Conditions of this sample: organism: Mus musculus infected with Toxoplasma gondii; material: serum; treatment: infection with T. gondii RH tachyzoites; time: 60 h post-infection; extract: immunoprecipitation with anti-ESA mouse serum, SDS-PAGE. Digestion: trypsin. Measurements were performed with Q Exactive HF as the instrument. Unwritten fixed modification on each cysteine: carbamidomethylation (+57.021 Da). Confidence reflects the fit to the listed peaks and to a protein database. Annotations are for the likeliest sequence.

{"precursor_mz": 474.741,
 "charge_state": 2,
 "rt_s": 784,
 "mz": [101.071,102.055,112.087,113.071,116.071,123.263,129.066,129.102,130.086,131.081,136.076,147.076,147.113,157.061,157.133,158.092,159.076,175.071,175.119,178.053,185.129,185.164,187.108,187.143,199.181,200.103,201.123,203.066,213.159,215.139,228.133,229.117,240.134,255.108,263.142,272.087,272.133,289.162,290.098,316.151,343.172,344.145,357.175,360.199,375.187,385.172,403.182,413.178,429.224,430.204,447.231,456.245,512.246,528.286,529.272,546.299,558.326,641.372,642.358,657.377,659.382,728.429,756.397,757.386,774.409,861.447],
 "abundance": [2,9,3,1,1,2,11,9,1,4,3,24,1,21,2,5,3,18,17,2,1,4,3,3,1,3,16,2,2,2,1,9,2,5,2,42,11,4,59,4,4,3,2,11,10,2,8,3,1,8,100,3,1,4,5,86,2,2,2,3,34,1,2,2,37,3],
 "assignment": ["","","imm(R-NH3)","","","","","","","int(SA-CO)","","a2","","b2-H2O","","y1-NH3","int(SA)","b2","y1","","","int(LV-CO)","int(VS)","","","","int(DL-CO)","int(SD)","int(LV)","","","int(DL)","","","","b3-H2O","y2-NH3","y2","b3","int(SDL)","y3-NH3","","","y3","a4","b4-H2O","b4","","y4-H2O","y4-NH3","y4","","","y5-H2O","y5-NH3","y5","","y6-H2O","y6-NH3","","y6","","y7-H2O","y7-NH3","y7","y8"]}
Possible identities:
1) SSDLVSANR (almost certain)
Mods: none; Calculated mass: 947.4672 Da; Residues whose order the peaks leave open: none